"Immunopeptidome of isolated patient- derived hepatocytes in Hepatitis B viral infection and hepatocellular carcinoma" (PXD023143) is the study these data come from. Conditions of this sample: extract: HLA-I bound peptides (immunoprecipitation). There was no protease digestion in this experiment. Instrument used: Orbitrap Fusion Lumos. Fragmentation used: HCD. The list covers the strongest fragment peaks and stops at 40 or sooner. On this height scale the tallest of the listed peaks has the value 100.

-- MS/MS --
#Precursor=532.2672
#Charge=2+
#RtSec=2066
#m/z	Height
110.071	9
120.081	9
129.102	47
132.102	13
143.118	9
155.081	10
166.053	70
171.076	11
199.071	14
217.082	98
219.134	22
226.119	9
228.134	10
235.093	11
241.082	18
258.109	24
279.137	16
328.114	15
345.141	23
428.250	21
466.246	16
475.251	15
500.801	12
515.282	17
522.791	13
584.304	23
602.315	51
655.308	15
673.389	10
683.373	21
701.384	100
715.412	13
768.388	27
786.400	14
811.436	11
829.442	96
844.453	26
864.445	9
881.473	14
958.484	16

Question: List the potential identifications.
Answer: KDALSSVQES
ID confidence: 0.99

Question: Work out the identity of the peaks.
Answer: 217.082: y2-H2O; 226.119: b2-H2O; 228.134: internal-VQ; 235.093: y2; 258.109: internal-QE; 345.141: y3-H2O; 428.250: b4; 515.282: b5; 584.304: b6-H2O; 602.315: b6; 673.389: a7; 683.373: b7-H2O; 701.384: b7; 811.436: b8-H2O; 829.442: b8; 958.484: b9

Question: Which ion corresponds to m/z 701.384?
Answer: m/z 701.384 = b7; the first 7 residues (KDALSSV), charge 1+.

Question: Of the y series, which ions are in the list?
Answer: y2.

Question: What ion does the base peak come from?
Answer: The ion b7 accounts for m/z 701.384: the first 7 residues (KDALSSV), charge 1+.